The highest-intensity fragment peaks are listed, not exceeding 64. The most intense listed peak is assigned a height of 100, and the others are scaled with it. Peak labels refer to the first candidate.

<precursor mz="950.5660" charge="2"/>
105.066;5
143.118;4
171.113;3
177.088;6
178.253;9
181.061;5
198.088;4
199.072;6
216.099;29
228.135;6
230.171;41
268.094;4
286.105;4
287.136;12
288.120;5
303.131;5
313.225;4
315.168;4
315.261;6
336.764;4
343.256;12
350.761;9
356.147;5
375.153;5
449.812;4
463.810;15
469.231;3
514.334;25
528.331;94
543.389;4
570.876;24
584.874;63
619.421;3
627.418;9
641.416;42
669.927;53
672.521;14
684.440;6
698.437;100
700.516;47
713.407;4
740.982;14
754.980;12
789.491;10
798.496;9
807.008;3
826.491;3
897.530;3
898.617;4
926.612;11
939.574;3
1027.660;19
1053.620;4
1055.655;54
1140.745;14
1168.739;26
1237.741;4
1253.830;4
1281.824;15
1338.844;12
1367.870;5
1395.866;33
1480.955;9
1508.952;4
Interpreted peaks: 143.118 (int. LG-CO), 171.113 (int. LG), 177.088 (y2), 198.088 (int. SQ-H2O), 216.099 (int. SQ), 228.135 (int. LGG), 230.171 (cleaved tag), 287.136 (y3-H2O), 288.120 (y3-NH3), 303.131 (int. SQS), 315.168 (int. GGIS), 315.261 (a1), 343.256 (b1), 356.147 (int. PEE), 375.153 (y4-NH3), 469.231 (int. PEEI), 641.416 (b7++), 669.927 (b8++), 672.521 (a2), 698.437 (b9++), 700.516 (b2), 713.407 (int. K[+229.1629]PEE), 754.980 (b10++), 789.491 (b11-H2O++), 798.496 (b11++), 897.530 (b13-NH3++), 898.617 (a4), 926.612 (b4), 1027.660 (a5), 1055.655 (b5), 1140.745 (a6), 1168.739 (b6), 1253.830 (a7), 1281.824 (b7), 1338.844 (b8), 1367.870 (a9), 1395.866 (b9), 1480.955 (a10), 1508.952 (b10)
Leading candidate: [+229.1629]-LK[+229.1629]PEEILGGISQSA, 0.99
Monoisotopic mass: 1899.1083 Da | Error: +4.8 ppm | Bonds covered: 11 of 13 | Protein match: CheW protein (Dhaf_1611, B8FPD4) | Taxon: Desulfitobacterium hafniense

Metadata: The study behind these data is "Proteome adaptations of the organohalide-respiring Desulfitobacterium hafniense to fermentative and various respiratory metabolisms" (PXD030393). The specimen is from Desulfitobacterium hafniense DCB-2. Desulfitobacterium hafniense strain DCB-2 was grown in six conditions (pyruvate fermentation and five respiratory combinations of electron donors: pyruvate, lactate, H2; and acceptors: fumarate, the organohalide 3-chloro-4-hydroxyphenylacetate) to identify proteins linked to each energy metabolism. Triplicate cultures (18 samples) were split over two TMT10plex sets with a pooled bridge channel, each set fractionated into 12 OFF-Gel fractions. Conditions of this sample: strain: DCB-2; material: cells; extract: OFF-Gel peptide fraction; fraction: 02. The protease used was trypsin. Instrument: Orbitrap Fusion Lumos (fragmentation by HCD).